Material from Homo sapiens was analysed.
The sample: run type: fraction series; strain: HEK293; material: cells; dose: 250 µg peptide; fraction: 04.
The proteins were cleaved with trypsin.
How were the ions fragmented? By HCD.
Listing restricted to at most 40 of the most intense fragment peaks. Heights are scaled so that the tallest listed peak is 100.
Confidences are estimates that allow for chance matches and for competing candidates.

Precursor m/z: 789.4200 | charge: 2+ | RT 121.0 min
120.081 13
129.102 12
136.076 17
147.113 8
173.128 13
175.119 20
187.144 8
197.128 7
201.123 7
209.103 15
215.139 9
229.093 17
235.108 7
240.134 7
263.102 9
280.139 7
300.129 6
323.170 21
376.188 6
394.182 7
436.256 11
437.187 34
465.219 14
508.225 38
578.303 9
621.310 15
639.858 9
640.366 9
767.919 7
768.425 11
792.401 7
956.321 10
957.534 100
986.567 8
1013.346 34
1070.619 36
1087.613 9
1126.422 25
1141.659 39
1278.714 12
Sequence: (carb)-NAAHALPTTLGALER [0.90]
Modifications: carbamylation on the N-terminus | Formula: C67H112N22O22 | Calculated monoisotopic mass: 1576.8322 Da | Error: -4.2 ppm | Share of listed intensity explained: 57% | Protein's organism: Homo sapiens | Observed mass: 1576.825 Da
Annotated peaks:
y1	175.12
int TL-CO	187.14
int TL-H2O	197.13
int AH	209.10
int TL	215.14
b2	229.09
int AAH	280.14
b3	300.13
b4	437.19
b5	508.23
b6	621.31
y12^2	639.86
y9	957.53
y10	1070.62
y11	1141.66
y12	1278.71